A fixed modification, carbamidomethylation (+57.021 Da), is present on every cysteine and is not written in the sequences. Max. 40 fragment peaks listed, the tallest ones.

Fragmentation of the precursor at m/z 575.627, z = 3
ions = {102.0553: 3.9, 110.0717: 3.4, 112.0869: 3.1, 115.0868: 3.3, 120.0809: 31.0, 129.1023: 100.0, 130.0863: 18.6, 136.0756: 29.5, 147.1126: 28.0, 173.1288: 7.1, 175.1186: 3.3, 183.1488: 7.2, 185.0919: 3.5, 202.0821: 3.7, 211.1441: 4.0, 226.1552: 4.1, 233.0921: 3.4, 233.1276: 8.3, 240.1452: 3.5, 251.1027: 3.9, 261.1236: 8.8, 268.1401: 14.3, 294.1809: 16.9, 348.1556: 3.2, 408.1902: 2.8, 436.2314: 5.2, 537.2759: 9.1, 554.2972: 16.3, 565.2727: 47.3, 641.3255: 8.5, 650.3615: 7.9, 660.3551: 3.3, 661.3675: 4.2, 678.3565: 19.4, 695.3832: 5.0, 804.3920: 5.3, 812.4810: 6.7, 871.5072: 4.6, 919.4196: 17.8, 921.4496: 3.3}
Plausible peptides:
  [Gln->pyro-Glu]-QRPAEIKDYSPYFK: 99%
Mods: cyclisation to pyroglutamate on the N-terminus
Theoretical neutral mass: 1723.8570 Da
Cleavages seen: 10 of 13
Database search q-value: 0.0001
Species: Homo sapiens
Neutral mass: 1723.859 Da
Annotated peaks: 147.1126 = y1 | 294.1809 = y2 | 554.2972 = y4 | 641.3255 = y5 | 804.3920 = y6 | 919.4196 = y7 | 268.1401 = b2 | 436.2314 = b4 | 565.2727 = b5 | 678.3565 = b6 | 129.1023 = y1-H2O | 130.0863 = y1-NH3 | 537.2759 = y4-NH3 | 240.1452 = a2 | 650.3615 = a6 | 185.0919 = internal SP | 233.0921 = internal YS-H2O | 233.1276 = internal PY-CO | 251.1027 = internal YS | 261.1236 = internal PY | 348.1556 = internal YSP | 408.1902 = internal PYF | 102.0553 = immonium E | 112.0869 = immonium R-NH3 | 120.0809 = immonium F | 136.0756 = immonium Y

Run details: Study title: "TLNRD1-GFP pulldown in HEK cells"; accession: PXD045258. Sample from Homo sapiens. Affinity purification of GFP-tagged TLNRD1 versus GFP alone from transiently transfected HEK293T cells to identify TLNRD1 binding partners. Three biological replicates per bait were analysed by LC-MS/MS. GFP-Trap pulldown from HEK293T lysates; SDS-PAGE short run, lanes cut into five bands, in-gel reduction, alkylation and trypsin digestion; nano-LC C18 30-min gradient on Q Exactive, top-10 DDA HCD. Recorded for this sample: strain: HEK293T; material: cell lysate; genotype: transient expression of GFP-TLNRD1; treatment: GFP-TLNRD1 bait; medium: DMEM with 10% fetal bovine serum; extract: GFP-Trap pulldown. Protease: trypsin. Spectra were acquired by HCD fragmentation; the instrument was Orbitrap Fusion Lumos.